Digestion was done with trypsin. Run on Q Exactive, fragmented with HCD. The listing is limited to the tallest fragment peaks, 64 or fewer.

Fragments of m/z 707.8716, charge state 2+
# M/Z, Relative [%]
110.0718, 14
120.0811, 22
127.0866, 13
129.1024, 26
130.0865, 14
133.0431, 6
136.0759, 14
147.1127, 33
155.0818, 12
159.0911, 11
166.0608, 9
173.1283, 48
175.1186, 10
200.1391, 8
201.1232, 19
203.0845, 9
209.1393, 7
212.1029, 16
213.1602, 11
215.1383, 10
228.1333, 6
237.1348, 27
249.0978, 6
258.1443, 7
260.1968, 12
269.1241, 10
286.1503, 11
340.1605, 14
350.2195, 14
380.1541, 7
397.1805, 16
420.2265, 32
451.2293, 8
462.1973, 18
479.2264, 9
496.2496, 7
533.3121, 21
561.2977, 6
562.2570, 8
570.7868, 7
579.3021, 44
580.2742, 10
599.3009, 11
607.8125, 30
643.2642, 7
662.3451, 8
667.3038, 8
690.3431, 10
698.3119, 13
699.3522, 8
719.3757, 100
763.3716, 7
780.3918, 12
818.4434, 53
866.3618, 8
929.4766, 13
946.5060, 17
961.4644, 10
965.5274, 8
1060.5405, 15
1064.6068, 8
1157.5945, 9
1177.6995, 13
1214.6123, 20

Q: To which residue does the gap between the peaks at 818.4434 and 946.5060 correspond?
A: The gap comes to 128.0626. The residue that fits is glutamine (Q), residue mass 128.0586.

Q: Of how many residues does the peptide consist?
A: 13 residues in total.

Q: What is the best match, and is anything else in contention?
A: SLGPNQVGEIC[Carbamidomethyl]IK - 99%

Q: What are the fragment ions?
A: 147.1127 -> y1+ | 260.1968 -> y2+ | 420.2265 -> y3+ | 533.3121 -> y4+ | 719.3757 -> y6+ | 818.4434 -> y7+ | 946.5060 -> y8+ | 1060.5405 -> y9+ | 1157.5945 -> y10+ | 579.3021 -> y10++ | 1214.6123 -> y11+ | 607.8125 -> y11++ | 201.1232 -> b2+ | 258.1443 -> b3+ | 129.1024 -> y1-H2O+ | 130.0865 -> y1-NH3+ | 929.4766 -> y8-NH3+ | 570.7868 -> y10-NH3++ | 599.3009 -> y11-NH3++ | 451.2293 -> b5-H2O+ | 580.2742 -> b6-NH3+ | 173.1283 -> a2+ | 699.3522 -> precursor-NH3++ | 127.0866 -> GP-CO internal | 155.0818 -> GP internal | 200.1391 -> QV-CO internal | 212.1029 -> PN internal | 228.1333 -> QV internal | 269.1241 -> GPN internal | 340.1605 -> PNQ internal | 397.1805 -> GPNQ internal | 496.2496 -> PNQVG internal | 133.0431 -> imm(C(cam))

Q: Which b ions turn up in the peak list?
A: b2 and b3.

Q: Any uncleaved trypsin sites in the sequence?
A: No missed cleavages.